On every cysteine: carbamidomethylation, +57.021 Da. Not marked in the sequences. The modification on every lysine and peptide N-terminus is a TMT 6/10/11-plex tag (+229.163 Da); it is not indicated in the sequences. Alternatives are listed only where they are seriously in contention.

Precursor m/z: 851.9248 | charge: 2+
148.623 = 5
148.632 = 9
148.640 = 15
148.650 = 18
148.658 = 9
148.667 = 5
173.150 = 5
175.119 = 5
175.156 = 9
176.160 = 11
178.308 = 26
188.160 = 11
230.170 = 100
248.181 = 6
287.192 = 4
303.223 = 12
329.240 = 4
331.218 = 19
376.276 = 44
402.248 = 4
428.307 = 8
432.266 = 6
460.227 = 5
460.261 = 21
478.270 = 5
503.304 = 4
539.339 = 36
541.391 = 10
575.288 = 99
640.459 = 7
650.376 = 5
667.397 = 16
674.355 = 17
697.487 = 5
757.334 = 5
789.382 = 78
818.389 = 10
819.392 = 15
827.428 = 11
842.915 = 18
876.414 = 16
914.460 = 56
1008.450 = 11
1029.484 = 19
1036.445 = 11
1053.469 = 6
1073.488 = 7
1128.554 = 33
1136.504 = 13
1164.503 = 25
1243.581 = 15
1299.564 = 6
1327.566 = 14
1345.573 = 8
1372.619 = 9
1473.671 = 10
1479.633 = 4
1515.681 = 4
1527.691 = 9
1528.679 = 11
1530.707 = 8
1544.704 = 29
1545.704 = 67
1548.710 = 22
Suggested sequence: TEDVDSCQYK
Estimated confidence: confident, 99%
Mods: only the fixed ones
Chemical formula: C66[13C]8H117N15[15N]2O26S
Precursor error: +3.8 ppm
Share of listed intensity explained: 64%
Cleavages seen: 9 of 9
Stretches of unproven order: none
Assigned peaks:
148.623 = 5 "?"
148.632 = 9 "?"
148.640 = 15 "?"
148.650 = 18 "?"
148.658 = 9 "?"
148.667 = 5 "?"
173.150 = 5 "?"
175.119 = 5 "?"
175.156 = 9 "?"
176.160 = 11 "?"
178.308 = 26 "?"
188.160 = 11 "?"
230.170 = 100 "intact tag"
248.181 = 6 "?"
287.192 = 4 "?"
303.223 = 12 "a1"
329.240 = 4 "?"
331.218 = 19 "b1"
376.276 = 44 "y1"
402.248 = 4 "?"
428.307 = 8 "?"
432.266 = 6 "a2"
460.227 = 5 "?"
460.261 = 21 "b2"
478.270 = 5 "?"
503.304 = 4 "?"
539.339 = 36 "y2"
541.391 = 10 "?"
575.288 = 99 "b3"
640.459 = 7 "?"
650.376 = 5 "y3-17"
667.397 = 16 "y3"
674.355 = 17 "b4"
697.487 = 5 "?"
757.334 = 5 "?"
789.382 = 78 "b5"
818.389 = 10 "?"
819.392 = 15 "?"
827.428 = 11 "y4"
842.915 = 18 "parent-18(2+)"
876.414 = 16 "b6"
914.460 = 56 "y5"
1008.450 = 11 "a7"
1029.484 = 19 "y6"
1036.445 = 11 "b7"
1053.469 = 6 "?"
1073.488 = 7 "?"
1128.554 = 33 "y7"
1136.504 = 13 "a8"
1164.503 = 25 "b8"
1243.581 = 15 "y8"
1299.564 = 6 "a9"
1327.566 = 14 "b9"
1345.573 = 8 "?"
1372.619 = 9 "y9"
1473.671 = 10 "?"
1479.633 = 4 "?"
1515.681 = 4 "?"
1527.691 = 9 "?"
1528.679 = 11 "?"
1530.707 = 8 "?"
1544.704 = 29 "?"
1545.704 = 67 "?"
1548.710 = 22 "?"

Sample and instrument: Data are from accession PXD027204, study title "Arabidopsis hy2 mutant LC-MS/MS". Sample from Arabidopsis thaliana. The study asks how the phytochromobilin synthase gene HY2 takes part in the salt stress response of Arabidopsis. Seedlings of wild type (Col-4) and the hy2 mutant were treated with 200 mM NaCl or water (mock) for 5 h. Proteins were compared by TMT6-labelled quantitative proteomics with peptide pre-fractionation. Sample conditions: strain: Col-4; material: seedlings; genotype: wild type; medium: half-strength Murashige and Skoog, 1% sucrose, agar; fraction: 5. Proteins were subjected to digestion with trypsin. The fragmentation method was HCD, and the measurements were made on Orbitrap Fusion Lumos.